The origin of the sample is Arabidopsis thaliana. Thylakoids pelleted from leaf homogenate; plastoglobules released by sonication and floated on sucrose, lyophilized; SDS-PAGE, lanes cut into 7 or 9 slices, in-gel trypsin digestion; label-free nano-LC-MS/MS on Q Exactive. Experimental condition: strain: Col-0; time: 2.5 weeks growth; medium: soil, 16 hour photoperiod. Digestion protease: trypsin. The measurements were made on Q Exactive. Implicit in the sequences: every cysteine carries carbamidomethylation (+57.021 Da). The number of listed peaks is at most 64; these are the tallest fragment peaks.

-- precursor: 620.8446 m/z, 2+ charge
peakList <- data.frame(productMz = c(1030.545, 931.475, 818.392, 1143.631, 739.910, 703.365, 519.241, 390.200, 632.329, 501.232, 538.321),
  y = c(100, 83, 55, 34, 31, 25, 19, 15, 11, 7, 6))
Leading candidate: PLVIDAIENEK
How sure: secure
Chemical formula: C55H93N13O19
Explained intensity: 92%
Bonds covered: 8 of 10
Cleavage: one end was not made by the enzyme
Assignments: y9 = 1030.55 | y8 = 931.48 | y7 = 818.39 | y10 = 1143.63 | y6 = 703.37 | y4 = 519.24 | y3 = 390.20 | y5 = 632.33 | y4-H2O = 501.23 | b5 = 538.32